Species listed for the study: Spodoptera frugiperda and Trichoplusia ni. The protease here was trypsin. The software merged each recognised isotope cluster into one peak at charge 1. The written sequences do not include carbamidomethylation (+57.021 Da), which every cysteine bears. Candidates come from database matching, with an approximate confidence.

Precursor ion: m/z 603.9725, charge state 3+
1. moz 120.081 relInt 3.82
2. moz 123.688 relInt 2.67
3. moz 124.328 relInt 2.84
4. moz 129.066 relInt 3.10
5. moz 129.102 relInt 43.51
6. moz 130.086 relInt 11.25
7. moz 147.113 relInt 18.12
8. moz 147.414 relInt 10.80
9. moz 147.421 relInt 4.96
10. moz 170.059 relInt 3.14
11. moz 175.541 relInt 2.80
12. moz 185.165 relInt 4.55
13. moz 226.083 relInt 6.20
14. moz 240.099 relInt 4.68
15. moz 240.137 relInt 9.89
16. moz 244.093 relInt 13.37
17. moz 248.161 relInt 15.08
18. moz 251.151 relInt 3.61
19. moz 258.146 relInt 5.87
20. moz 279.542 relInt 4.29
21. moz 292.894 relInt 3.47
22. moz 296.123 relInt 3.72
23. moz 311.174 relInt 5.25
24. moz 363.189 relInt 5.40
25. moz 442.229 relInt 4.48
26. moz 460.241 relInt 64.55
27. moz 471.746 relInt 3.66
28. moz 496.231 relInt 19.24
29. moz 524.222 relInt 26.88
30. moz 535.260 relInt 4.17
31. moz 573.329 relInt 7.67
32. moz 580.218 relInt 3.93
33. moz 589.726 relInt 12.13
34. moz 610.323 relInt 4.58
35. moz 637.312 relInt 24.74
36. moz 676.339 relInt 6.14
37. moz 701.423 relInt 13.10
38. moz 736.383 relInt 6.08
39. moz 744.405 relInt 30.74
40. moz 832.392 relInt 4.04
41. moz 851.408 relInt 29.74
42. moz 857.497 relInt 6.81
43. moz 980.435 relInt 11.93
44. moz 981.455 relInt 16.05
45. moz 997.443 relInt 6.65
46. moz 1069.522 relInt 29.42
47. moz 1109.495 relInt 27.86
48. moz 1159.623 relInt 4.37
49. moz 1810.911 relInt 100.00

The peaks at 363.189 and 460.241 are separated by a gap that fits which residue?
The two peaks differ by 97.052; this matches proline (P), residue mass 97.053.

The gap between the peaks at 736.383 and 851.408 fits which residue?
Gap: 115.025 | Match: aspartate (D) | Residue mass: 115.027

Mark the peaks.
y1 +K 147.113
y3 +SE 363.189
y4 +P 460.241
y5 +I 573.329
y6 +K 701.423
b2 +(-17.03)-QQ 240.099
b4 +FH 524.222
b5 +L 637.312
b6 +V 736.383
b7 +D 851.408
b9 +EE 1109.495
y1-H2O 129.102
y1-NH3 130.086
y2-H2O 258.146
y4-H2O 442.229
y8-NH3²⁺ 471.746
a4 496.231
internal HL 251.151
immonium F 120.081

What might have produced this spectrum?
(-17.03)-QQFHLVDEEKIPSEK, very high